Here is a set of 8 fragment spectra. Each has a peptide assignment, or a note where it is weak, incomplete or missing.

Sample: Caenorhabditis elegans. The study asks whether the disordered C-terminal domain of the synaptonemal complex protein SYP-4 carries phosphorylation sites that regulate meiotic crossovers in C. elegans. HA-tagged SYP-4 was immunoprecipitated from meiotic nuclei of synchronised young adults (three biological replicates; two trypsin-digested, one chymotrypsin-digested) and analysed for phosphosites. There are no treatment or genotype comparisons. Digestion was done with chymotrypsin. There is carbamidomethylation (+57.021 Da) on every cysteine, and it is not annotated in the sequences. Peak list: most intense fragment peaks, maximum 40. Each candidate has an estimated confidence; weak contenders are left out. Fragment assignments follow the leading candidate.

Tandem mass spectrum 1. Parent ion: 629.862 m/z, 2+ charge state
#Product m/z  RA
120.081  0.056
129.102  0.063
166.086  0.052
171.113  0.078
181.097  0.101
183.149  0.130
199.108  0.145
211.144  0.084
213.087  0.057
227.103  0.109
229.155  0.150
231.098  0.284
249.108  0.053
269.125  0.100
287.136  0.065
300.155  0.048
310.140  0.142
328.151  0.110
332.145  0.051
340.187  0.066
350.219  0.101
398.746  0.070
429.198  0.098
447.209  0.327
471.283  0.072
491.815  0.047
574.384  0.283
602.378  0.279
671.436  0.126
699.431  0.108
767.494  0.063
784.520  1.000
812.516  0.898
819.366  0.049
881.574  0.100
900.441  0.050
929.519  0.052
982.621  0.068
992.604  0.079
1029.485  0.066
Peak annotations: 249.108 -> y2 +ET, 447.209 -> y4 +PT, 602.378 -> b5, 699.431 -> b6 +P, 350.219 -> b6²⁺, 812.516 -> b7 +L, 231.098 -> y2-H2O, 332.145 -> y3-H2O, 429.198 -> y4-H2O, 471.283 -> b4-H2O, 992.604 -> b9-H2O, 574.384 -> a5, 671.436 -> a6, 784.520 -> a7, 171.113 -> internal GI, 181.097 -> internal PT-H2O, 183.149 -> internal IP-CO, 199.108 -> internal PT, 211.144 -> internal IP, 310.140 -> internal PTE-H2O, 328.151 -> internal PTE, 120.081 -> immonium F
Best match: RFKGIPLPTET
How sure: good
Elemental formula: C58H95N15O16
Explained intensity: 78%
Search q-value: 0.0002
Protein: ATP synthase F(0) complex subunit B1, mitochondrial (asb-1, Q20053)
Taxon: Caenorhabditis elegans
Observed mass: 1257.709 Da
Residues the ladder does not order: R1-I5, P8-T9, E10-T11

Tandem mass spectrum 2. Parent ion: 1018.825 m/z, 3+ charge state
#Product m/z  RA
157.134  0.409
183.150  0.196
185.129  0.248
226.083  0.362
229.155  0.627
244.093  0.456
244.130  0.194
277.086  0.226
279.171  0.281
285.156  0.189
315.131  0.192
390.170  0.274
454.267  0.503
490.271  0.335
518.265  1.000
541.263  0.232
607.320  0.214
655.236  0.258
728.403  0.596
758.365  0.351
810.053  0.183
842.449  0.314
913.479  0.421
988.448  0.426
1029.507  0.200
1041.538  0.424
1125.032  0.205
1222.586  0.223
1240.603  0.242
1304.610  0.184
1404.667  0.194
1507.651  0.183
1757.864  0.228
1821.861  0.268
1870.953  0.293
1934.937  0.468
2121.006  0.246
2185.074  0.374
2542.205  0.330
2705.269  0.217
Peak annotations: 279.171 -> y2 +IF, 518.265 -> b4, 728.403 -> b6 +PI, 842.449 -> b8 +GG, 913.479 -> b9 +A, 1041.538 -> b10 +Q, 1821.861 -> b17, 1934.937 -> b18 +I, 2121.006 -> b20 +GE, 1125.032 -> b21²⁺ +Q, 2705.269 -> b25, 454.267 -> b4-CH4SO, 1757.864 -> b17-CH4SO, 1870.953 -> b18-CH4SO, 2185.074 -> b21-CH4SO, 2542.205 -> b24-CH4SO, 490.271 -> a4, 285.156 -> internal NVA, 315.131 -> internal GEQ, 390.170 -> internal EM[Oxidation]L
Best match: KEM[Oxidation]LPIGGAQMSEM[Dioxidation]AKAIGEQNENVAIF
How sure: speculative
Also possible: KEM[Oxidation]LPIGGAQM[Dioxidation]SEMAKAIGEQNENVAIF [speculative]
The site of the modification is ambiguous.
Observed mass: 3053.453 Da

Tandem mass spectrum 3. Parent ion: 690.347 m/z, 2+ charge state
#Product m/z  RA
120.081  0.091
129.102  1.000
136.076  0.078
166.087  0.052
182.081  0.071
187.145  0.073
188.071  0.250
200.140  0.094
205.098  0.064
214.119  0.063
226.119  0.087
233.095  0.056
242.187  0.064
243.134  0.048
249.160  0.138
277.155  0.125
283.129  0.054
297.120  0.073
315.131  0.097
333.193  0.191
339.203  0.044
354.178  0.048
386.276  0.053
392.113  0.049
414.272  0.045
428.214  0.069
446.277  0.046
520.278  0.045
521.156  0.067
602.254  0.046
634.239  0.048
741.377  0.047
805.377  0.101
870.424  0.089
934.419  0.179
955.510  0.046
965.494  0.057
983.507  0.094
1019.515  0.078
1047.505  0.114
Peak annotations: 205.098 -> y1 +W, 333.193 -> y2 +K, 446.277 -> y3 +L, 200.140 -> b2 +KA, 414.272 -> b4 +TI, 805.377 -> b7 +M[Oxidation]ED, 934.419 -> b8 +E, 1047.505 -> b9 +L, 741.377 -> b7-CH4SO, 870.424 -> b8-CH4SO, 983.507 -> b9-CH4SO, 386.276 -> a4, 1019.515 -> a9, 392.113 -> internal M[Oxidation]ED, 521.156 -> internal M[Oxidation]EDE
Best match: KATIM[Oxidation]EDELKW
How sure: firm
Elemental formula: C61H98N14O20S
Explained intensity: 32%
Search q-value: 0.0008
Protein: SURF6 homolog gldi-11 (gldi-11, Q23525)
Taxon: Caenorhabditis elegans
Observed mass: 1378.679 Da
Residues the ladder does not order: K1-A2, T3-I4, M5-D7

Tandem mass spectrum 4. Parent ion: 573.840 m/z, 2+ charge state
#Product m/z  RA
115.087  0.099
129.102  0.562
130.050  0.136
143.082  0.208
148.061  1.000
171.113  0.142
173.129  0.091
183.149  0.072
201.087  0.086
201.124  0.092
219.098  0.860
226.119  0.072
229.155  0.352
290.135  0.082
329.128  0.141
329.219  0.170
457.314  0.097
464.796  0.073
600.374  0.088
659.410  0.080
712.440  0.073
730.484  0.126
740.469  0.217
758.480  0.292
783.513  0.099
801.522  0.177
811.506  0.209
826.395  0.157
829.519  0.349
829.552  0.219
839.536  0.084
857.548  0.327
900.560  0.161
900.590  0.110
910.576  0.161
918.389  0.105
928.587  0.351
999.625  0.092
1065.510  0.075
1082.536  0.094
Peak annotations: 148.061 -> y1 +E, 219.098 -> y2 +A, 290.135 -> y3 +A, 329.219 -> b3 +KTV, 457.314 -> b4 +K, 659.410 -> b6 +TT, 758.480 -> b7 +V, 857.548 -> b8 +V, 928.587 -> b9 +A, 464.796 -> b9²⁺, 999.625 -> b10 +A, 130.050 -> y1-H2O, 201.087 -> y2-H2O, 740.469 -> b7-H2O, 839.536 -> b8-H2O, 910.576 -> b9-H2O, 730.484 -> a7, 829.552 -> a8, 900.590 -> a9, 115.087 -> internal AA-CO, 143.082 -> internal AA, 171.113 -> internal VA, 173.129 -> internal TV-CO, 201.124 -> internal TV
Best match: KTVKTTVVAAE
How sure: firm
Elemental formula: C50H91N13O17
Explained intensity: 65%
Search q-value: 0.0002
Protein: Large ribosomal subunit protein uL2 (rpl-8, Q9XVF7)
Taxon: Caenorhabditis elegans
Observed mass: 1145.665 Da
Residues the ladder does not order: K1-V3

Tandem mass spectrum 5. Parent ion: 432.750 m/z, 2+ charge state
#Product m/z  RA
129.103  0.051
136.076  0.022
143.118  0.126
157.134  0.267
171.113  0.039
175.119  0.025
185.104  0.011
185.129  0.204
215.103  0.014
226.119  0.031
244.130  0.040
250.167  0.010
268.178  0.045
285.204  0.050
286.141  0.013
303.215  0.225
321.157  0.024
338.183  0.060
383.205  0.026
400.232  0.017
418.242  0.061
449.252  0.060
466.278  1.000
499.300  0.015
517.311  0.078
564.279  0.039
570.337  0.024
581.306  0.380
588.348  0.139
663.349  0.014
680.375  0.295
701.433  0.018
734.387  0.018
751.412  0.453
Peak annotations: 338.183 -> y2 +RY, 466.278 -> y3 +K, 581.306 -> y4 +D, 680.375 -> y5 +V, 751.412 -> y6 +A, 185.129 -> b2 +IA, 321.157 -> y2-NH3, 449.252 -> y3-NH3, 564.279 -> y4-NH3, 663.349 -> y5-NH3, 734.387 -> y6-NH3, 157.134 -> a2, 143.118 -> internal AV-CO, 171.113 -> internal AV, 215.103 -> internal VD, 244.130 -> internal DK, 285.204 -> internal KR, 286.141 -> internal AVD, 400.232 -> internal DKR, 499.300 -> internal VDKR, 136.076 -> immonium Y
Best match: IAVDKRY
How sure: firm
Elemental formula: C39H65N11O11
Explained intensity: 81%
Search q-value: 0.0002
Observed mass: 863.485 Da
Residues the ladder does not order: R6-Y7

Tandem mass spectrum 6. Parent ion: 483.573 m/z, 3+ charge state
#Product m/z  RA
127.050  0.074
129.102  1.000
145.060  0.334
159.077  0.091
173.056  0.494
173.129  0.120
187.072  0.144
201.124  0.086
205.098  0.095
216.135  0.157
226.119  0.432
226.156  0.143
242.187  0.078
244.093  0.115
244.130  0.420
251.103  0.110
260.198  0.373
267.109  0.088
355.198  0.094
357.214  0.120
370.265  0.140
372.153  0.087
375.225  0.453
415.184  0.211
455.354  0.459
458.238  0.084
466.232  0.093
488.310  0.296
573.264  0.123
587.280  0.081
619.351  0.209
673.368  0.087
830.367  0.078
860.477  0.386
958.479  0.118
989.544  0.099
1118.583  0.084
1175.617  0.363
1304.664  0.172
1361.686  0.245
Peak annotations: 260.198 -> y2 +KL, 375.225 -> y3 +D, 488.310 -> y4 +I, 619.351 -> y5 +M, 1118.583 -> y10, 173.056 -> b2 +DG, 244.093 -> b3 +A, 573.264 -> b6 +SKN, 830.367 -> b9 +AGE, 242.187 -> y2-H2O, 357.214 -> y3-H2O, 145.060 -> a2, 372.153 -> internal NAGE
Best match: DGASKNAGEMIDKL
How sure: firm
Elemental formula: C59H101N17O23S
Explained intensity: 34%
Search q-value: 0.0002
Protein: F-ATPase gamma subunit (CELE_Y69A2AR.18, Q95XJ0)
Taxon: Caenorhabditis elegans
Observed mass: 1447.697 Da
Residues the ladder does not order: D1-G2, K5-N6, A7-E9, K13-L14

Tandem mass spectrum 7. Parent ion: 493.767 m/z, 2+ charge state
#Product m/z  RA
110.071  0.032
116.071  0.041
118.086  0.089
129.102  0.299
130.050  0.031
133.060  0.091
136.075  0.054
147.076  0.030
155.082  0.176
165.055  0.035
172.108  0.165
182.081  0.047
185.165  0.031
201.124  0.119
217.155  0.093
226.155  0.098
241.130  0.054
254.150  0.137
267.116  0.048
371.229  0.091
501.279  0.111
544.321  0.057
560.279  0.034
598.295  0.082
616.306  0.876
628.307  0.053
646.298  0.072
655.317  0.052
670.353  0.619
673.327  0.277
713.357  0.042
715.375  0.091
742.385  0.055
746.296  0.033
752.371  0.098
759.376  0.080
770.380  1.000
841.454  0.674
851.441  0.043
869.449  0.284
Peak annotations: 118.086 -> y1 +V, 217.155 -> y2 +V, 371.229 -> y4 +PG, 501.279 -> b4, 616.306 -> b5 +D, 713.357 -> b6 +P, 770.380 -> b7 +G, 869.449 -> b8 +V, 241.130 -> b2-NH3, 598.295 -> b5-H2O, 752.371 -> b7-H2O, 851.441 -> b8-H2O, 742.385 -> a7, 841.454 -> a8, 155.082 -> internal PG, 254.150 -> internal PGV
Best match: TRKDDPGVV
How sure: firm
Elemental formula: C41H71N13O15
Explained intensity: 61%
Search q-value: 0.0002
Protein: Transaldolase (tald-1, Q966C7)
Taxon: Caenorhabditis elegans
Observed mass: 985.519 Da
Residues the ladder does not order: T1-D4

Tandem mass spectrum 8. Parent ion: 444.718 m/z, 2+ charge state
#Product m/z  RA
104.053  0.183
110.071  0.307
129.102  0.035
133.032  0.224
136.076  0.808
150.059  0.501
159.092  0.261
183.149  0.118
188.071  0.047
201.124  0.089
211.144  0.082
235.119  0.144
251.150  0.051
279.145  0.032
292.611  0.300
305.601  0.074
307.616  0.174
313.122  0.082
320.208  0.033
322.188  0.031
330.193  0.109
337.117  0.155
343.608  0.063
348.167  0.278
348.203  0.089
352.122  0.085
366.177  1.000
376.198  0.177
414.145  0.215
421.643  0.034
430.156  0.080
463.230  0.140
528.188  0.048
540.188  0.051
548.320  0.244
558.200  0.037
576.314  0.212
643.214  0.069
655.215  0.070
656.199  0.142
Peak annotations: 150.059 -> y1 +M, 313.122 -> y2 +Y, 366.177 -> b3 +DLH, 463.230 -> b4 +P, 576.314 -> b5 +I, 348.167 -> b3-H2O, 201.124 -> a2, 548.320 -> a5, 183.149 -> internal PI-CO, 211.144 -> internal PI, 235.119 -> internal HP, 251.150 -> internal LH, 348.203 -> internal LHP, 104.053 -> immonium M, 110.071 -> immonium H, 136.076 -> immonium Y
Best match: DLHPIYM
How sure: fair
Also possible: KGNYLYM [speculative]
The evidence is split between these peptides.
Observed mass: 887.421 Da